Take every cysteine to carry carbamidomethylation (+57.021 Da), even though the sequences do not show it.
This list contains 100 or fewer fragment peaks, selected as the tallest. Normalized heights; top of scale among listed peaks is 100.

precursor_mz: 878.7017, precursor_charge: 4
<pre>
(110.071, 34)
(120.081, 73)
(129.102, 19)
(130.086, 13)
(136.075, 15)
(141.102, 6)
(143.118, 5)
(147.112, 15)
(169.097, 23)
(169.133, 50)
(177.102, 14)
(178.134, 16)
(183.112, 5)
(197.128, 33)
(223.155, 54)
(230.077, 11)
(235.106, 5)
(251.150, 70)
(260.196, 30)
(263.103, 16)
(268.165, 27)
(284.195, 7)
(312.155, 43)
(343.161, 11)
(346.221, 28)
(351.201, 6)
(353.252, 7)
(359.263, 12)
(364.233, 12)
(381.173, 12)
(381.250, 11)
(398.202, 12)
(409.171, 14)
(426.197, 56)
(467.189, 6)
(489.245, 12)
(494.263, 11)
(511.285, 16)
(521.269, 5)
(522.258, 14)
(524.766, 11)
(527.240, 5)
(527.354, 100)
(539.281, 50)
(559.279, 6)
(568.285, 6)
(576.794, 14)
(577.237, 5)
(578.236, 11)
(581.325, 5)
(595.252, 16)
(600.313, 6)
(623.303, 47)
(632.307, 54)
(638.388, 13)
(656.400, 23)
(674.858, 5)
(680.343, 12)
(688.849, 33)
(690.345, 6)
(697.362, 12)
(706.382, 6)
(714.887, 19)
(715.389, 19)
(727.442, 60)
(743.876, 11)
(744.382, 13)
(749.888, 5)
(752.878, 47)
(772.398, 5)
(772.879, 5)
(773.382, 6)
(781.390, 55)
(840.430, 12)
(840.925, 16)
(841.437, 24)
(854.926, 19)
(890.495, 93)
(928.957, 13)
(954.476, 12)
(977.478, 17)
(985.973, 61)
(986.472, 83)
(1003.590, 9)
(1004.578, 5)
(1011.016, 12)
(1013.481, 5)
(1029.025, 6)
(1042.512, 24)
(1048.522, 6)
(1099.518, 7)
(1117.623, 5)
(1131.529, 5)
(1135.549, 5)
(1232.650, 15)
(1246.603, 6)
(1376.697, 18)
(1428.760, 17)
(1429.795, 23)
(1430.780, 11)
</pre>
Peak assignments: 527.35 -> y5, 890.50 -> y8, 986.47 -> b17(2+) iso1, 120.08 -> immonium F, 251.15 -> b2, 985.97 -> b17(2+), 727.44 -> y7, 426.20 -> internal PVDN, 781.39 -> b14(2+), 632.31 -> b11(2+), 223.16 -> a2, 539.28 -> internal PVDNL, 169.13 -> internal PV-CO, 752.88 -> b13(2+), 623.30 -> b11-H2O(2+), 312.16 -> internal PVD, 110.07 -> immonium H, 197.13 -> internal PV, 688.85 -> b12(2+), 260.20 -> y2, 346.22 -> b3-H2O, 268.17 -> internal PAV, 1042.51 -> b18(2+), 656.40 -> y6, 169.10 -> internal PA, 129.10 -> y1-H2O, 715.39 -> y13(2+) iso1, 854.93 -> b15(2+), 714.89 -> y13(2+), 1376.70 -> b12, 1428.76 -> y13, 977.48 -> b8, 263.10 -> internal FD, 1232.65 -> y11, 136.08 -> immonium Y, 147.11 -> y1, 130.09 -> y1-NH3, 744.38 -> b13-H2O(2+) iso1, 638.39 -> y6-H2O, 359.26 -> y3, 489.25 -> b8(2+), 680.34 -> b12-NH3(2+), 364.23 -> b3, 840.43 -> b7, 381.25 -> internal PAVL, 230.08 -> internal DN, 743.88 -> b13-H2O(2+), 524.77 -> b9(2+), 343.16 -> internal DNL, 1003.59 -> y9, 284.20 -> internal AVL, 568.29 -> b10(2+), 1048.52 -> b9, 559.28 -> b10-H2O(2+), 467.19 -> internal GFFD, 773.38 -> b14-NH3(2+) iso1, 706.38 -> y13-NH3(2+), 141.10 -> internal PA-CO, 1246.60 -> b11-NH3, 772.88 -> b14-NH3(2+), 521.27 -> b14(3+), 1135.55 -> b10, 235.11 -> internal YA, 772.40 -> b14-H2O(2+), 1117.62 -> y10
Matches:
1. HIITM[Oxidation]DLHASQIQGFFDIPVDNLYAEPAVLK, probability 0.99
Mods: oxidation on M5
Molecular formula: C161H247N39O47S
Neutral mass: 3510.778 Da

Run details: The analysed material came from Homo sapiens. The fragments were produced by HCD.